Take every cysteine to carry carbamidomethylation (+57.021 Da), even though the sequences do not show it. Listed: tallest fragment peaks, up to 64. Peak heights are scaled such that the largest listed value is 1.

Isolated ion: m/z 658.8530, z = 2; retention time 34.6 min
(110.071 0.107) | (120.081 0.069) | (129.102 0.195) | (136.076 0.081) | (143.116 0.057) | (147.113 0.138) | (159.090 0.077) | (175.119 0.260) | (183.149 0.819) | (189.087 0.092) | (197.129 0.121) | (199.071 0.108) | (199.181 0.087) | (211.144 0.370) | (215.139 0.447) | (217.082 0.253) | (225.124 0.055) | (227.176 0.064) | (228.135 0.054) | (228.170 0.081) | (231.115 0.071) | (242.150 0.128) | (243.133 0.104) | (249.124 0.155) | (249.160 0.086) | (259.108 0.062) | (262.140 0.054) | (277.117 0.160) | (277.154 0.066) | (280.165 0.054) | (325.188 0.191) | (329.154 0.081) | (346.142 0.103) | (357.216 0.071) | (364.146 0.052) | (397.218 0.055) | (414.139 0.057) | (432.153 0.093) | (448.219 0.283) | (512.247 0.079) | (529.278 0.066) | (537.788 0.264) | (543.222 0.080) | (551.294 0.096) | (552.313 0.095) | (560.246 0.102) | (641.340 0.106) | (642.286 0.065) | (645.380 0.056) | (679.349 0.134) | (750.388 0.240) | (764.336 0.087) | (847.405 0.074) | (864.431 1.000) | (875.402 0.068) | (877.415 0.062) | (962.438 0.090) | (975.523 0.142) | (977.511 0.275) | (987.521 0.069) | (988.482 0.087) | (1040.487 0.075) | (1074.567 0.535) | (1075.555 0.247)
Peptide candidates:
1. ELPINAQNYVR	confident
Bond coverage: 7 of 10
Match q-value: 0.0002
Protein: Adenylosuccinate synthetase isozyme 2 (ADSS2, A7MBG0)
Measured neutral mass: 1315.691 Da
Assignments: 864.431 = y7, 1074.567 = y9, 215.139 = a2, 977.511 = y8, 537.788 = y9(2+), 175.119 = y1, 750.388 = y6, 325.188 = int(PIN), 679.349 = y5, 243.133 = b2, 551.294 = y4, 136.076 = imm Y, 847.405 = y7-NH3, 529.278 = y9-NH3(2+), 225.124 = b2-H2O

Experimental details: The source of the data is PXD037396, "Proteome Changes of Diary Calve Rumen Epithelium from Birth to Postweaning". The sample originates from Bos taurus. Proteolytic enzyme: trypsin. The instrument was Q Exactive HF, and the fragmentation method was HCD.